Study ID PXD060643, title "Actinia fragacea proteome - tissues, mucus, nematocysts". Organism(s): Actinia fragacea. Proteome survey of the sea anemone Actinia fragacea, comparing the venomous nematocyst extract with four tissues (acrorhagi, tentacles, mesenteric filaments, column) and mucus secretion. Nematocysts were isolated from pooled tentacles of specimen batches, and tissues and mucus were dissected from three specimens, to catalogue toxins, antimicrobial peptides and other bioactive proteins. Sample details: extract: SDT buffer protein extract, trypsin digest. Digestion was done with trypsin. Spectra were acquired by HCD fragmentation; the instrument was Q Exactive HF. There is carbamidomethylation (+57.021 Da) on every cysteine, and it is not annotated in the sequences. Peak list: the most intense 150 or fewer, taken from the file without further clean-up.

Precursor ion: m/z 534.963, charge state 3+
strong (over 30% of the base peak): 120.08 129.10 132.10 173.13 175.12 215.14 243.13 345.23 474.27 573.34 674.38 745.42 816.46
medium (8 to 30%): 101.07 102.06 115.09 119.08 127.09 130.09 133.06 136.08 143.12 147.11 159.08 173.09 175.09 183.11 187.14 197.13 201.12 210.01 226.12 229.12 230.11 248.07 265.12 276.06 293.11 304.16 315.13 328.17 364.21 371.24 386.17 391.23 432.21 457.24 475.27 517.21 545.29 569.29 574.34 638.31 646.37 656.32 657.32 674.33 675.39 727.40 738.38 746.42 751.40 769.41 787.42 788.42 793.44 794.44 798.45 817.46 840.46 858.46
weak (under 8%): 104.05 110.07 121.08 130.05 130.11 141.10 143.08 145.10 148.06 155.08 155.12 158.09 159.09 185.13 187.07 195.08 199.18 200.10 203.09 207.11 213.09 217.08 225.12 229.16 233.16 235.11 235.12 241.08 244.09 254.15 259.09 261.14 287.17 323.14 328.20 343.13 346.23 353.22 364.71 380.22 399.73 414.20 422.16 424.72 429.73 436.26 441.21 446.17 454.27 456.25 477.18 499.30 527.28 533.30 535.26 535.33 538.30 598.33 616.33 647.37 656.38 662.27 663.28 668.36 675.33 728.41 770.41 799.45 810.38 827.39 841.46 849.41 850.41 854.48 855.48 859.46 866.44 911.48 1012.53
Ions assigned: {"175.12": "y_1+", "345.23": "y_3+", "474.27": "y_4+", "573.34": "y_5+", "287.17": "y_5++", "674.38": "y_6+", "745.42": "y_7+", "816.46": "y_8+", "243.13": "b_2+", "674.33": "b_6+", "787.42": "b_7+", "858.46": "b_8+", "429.73": "b_8++", "158.09": "y_1-NH3+", "328.20": "y_3-NH3+", "456.25": "y_4-H2O+", "457.24": "y_4-NH3+", "656.38": "y_6-H2O+", "727.40": "y_7-H2O+", "364.21": "y_7-H2O++", "798.45": "y_8-H2O+", "399.73": "y_8-H2O++", "225.12": "b_2-H2O+", "353.22": "b_3-H2O+", "454.27": "b_4-H2O+", "569.29": "b_5-H2O+", "656.32": "b_6-H2O+", "769.41": "b_7-H2O+", "911.48": "b_9-H2O+", "1012.53": "b_10-H2O+", "102.06": "a_1+", "215.14": "a_2+", "115.09": "AA-CO internal", "143.08": "AA internal", "145.10": "AT-CO internal", "155.08": "AT-H2O internal", "159.08": "EG-CO internal", "173.09": "AT internal", "173.13": "SI-CO internal", "183.11": "SI-H2O internal", "185.13": "IA internal", "187.07": "EG internal", "201.12": "SI internal", "217.08": "TD internal", "229.12": "VE internal", "432.21": "KTDS internal", "346.23": "y_3+ iso1", "364.71": "y_7-H2O++ iso1", "475.27": "y_4+ iso1", "574.34": "y_5+ iso1", "657.32": "b_6-H2O+ iso1", "675.33": "b_6+ iso1", "675.39": "y_6+ iso1", "728.41": "y_7-H2O+ iso1", "746.42": "y_7+ iso1", "770.41": "b_7-H2O+ iso1", "788.42": "b_7+ iso1", "799.45": "y_8-H2O+ iso1", "817.46": "y_8+ iso1", "859.46": "b_8+ iso1"}
Suggested sequence: ELKTDSIAATVEGLR (very high, 99%)
Theoretical neutral mass: 1601.8625 Da; Bond coverage: 9 of 14; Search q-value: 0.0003; From protein: Lysosome-associated membrane glycoprotein 5 (LOC116291686, A0A6P8HQ03)